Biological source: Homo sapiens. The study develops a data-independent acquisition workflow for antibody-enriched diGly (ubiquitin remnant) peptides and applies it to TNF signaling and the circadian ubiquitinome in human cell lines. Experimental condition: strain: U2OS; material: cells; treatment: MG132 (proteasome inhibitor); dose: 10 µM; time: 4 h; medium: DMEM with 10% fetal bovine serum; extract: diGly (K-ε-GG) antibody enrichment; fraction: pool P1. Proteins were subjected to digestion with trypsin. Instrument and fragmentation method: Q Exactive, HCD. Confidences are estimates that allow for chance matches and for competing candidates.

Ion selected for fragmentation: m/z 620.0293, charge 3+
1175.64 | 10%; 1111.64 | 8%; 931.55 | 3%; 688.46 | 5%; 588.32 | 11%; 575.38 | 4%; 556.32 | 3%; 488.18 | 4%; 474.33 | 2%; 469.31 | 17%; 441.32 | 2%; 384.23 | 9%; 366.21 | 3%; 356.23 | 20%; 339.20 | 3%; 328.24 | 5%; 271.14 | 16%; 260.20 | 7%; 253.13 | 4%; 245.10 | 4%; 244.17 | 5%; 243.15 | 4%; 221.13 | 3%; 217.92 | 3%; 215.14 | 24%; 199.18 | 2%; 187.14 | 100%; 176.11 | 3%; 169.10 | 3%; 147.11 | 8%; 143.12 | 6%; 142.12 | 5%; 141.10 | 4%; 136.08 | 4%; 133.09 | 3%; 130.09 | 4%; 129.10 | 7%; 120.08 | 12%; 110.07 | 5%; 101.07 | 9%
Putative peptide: TILK[+114.0429]IPM[+15.9949]NELTTILK
Est. probability: 0.99
Theoretical neutral mass: 1857.0645 Da; Share of listed intensity explained: 69%; Bond coverage: 9 of 14; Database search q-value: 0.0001; Protein: Centromere protein N (CENPN, Q96H22); Taxon: Homo sapiens
Ions assigned:
1175.64 | 10% y10; 1111.64 | 8% y10-CH4SO; 931.55 | 3% y8; 688.46 | 5% y6; 588.32 | 11% y10++; 575.38 | 4% y5; 556.32 | 3% y10-CH4SO++; 488.18 | 4% PM[+15.9949]NE internal; 474.33 | 2% y4; 469.31 | 17% ILK[+114.0429] internal; 441.32 | 2% ?; 384.23 | 9% ?; 366.21 | 3% ?; 356.23 | 20% LK[+114.0429] internal; 339.20 | 3% ?; 328.24 | 5% LK[+114.0429]-CO internal; 271.14 | 16% ?; 260.20 | 7% y2; 253.13 | 4% ?; 245.10 | 4% PM[+15.9949] internal; 244.17 | 5% ?; 243.15 | 4% ?; 221.13 | 3% ?; 217.92 | 3% ?; 215.14 | 24% b2; 199.18 | 2% ?; 187.14 | 100% y3++; 176.11 | 3% ?; 169.10 | 3% ?; 147.11 | 8% y1; 143.12 | 6% ?; 142.12 | 5% ?; 141.10 | 4% ?; 136.08 | 4% ?; 133.09 | 3% ?; 130.09 | 4% y1-NH3; 129.10 | 7% y1-H2O; 120.08 | 12% ?; 110.07 | 5% ?; 101.07 | 9% ?